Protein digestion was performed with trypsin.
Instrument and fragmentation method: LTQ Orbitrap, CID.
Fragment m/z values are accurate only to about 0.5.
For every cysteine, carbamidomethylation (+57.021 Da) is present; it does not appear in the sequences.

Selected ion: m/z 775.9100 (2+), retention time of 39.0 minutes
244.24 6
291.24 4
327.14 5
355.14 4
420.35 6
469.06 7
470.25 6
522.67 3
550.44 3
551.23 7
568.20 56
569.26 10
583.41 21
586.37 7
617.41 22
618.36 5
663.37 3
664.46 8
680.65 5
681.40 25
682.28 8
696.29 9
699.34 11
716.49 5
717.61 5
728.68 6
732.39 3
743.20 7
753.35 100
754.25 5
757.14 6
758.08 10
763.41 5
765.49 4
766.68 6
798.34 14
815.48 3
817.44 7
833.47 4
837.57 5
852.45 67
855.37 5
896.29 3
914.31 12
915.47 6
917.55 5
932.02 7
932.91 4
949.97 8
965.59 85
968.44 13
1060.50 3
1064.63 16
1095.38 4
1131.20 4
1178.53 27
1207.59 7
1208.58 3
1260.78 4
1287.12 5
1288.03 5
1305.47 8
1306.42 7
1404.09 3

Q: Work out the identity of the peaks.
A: 291.24 y3 +GSK; 420.35 y4 +E; 583.41 y5 +Y; 696.29 y6 +L; 753.35 y7 +G; 852.45 y8 +V; 965.59 y9 +I; 1064.63 y10 +V; 1178.53 y11 +N; 586.37 b6; 699.34 b7 +I; 798.34 b8 +V; 855.37 b9 +G; 968.44 b10 +L; 355.14 b4-H2O; 469.06 b5-H2O; 568.20 b6-H2O; 681.40 b7-H2O; 837.57 b9-H2O; 754.25 y7 iso1

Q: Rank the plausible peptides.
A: ESGVNVIVGLYEGSK
Est. probability: 0.99

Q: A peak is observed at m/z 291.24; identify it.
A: Ion: y3. m/z: 291.24. Corresponds to the last 3 residues (GSK), charge 1+.